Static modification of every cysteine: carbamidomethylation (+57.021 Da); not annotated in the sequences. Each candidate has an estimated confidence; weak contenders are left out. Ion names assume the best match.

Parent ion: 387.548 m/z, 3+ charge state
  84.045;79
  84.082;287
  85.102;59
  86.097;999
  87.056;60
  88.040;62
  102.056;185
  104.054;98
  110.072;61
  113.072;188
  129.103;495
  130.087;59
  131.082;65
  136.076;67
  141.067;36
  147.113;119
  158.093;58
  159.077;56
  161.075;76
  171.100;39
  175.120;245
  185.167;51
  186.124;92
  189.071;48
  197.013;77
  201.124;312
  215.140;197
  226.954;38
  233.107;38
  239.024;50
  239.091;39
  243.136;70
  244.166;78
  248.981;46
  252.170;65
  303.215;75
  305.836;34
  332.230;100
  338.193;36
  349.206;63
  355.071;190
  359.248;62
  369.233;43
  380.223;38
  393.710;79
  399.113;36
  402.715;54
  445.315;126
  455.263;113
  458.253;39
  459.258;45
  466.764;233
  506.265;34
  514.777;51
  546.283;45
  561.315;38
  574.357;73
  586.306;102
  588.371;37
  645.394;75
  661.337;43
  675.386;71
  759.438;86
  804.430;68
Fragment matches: 175.120 -> y1 +R; 303.215 -> y2 +K; 252.170 -> y4^2 +TV; 675.386 -> y6 +GD; 338.193 -> y6^2; 804.430 -> y7 +E; 402.715 -> y7^2; 466.764 -> y8^2 +K; 349.206 -> y9^3 +I; 158.093 -> y1-NH3; 393.710 -> y7-H2O^2; 458.253 -> y8-NH3^2; 88.040 -> a1; 201.124 -> a2; 84.045 -> imm. E-H2O; 84.082 -> imm. K-NH3; 86.097 -> imm. L/I; 102.056 -> imm. E
Best candidate: DIKEGDTVKR (confidence 99%)
Molecular formula: C48H85N15O18
Bonds covered: 7 of 9
Neutral mass: 1159.622 Da
Order not fixed by the main ion series: G5-D6, T7-V8

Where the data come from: enzyme=trypsin. The mass spectrometer was Q Exactive.